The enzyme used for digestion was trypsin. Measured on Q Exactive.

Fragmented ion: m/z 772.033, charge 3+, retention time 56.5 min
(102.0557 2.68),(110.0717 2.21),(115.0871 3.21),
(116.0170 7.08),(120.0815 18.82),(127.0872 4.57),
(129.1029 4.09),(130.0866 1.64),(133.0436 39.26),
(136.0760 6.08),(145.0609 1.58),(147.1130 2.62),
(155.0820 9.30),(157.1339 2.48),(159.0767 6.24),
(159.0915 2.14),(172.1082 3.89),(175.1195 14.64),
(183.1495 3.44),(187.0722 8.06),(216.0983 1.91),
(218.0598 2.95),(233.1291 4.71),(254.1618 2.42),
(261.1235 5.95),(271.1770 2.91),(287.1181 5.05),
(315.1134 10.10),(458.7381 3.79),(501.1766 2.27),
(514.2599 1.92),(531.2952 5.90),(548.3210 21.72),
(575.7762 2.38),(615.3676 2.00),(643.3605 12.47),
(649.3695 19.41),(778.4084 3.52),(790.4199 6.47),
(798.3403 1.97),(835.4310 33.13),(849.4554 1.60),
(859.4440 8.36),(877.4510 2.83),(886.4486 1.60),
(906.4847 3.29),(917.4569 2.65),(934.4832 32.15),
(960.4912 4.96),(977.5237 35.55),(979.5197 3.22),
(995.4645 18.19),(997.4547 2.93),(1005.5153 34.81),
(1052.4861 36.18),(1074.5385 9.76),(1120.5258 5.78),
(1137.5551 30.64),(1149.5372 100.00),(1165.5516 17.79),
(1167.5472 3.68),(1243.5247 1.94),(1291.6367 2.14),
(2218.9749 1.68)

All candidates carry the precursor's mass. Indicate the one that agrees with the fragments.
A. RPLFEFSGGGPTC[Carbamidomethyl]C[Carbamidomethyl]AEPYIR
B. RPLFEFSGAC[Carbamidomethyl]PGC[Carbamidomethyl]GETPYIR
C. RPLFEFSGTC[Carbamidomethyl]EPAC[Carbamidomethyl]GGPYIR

B

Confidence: almost certain
Labelled peaks:
ion	m/z
E immonium	102.0557
F immonium	120.0815
int. PG-CO	127.0872
C(cam) immonium	133.0436
Y immonium	136.0760
int. SG	145.0609
int. PG	155.0820
int. GE-CO	159.0767
y1	175.1195
int. GE	187.0722
int. SGA	216.0983
int. GC[Carbamidomethyl]	218.0598
int. PY-CO	233.1291
b2	254.1618
int. PY	261.1235
y2-NH3	271.1770
int. C[Carbamidomethyl]PG	315.1134
b8-H2O++	458.7381
int. PGC[Carbamidomethyl]GE	501.1766
y4-NH3	531.2952
y4	548.3210
a5	615.3676
b5	643.3605
y5	649.3695
y6	778.4084
b6	790.4199
y7	835.4310
b7-H2O	859.4440
b7	877.4510
a8	906.4847
b8-NH3	917.4569
b8	934.4832
a9	977.5237
y8	995.4645
b9	1005.5153
y9	1052.4861
a10	1137.5551
y10	1149.5372
b10	1165.5516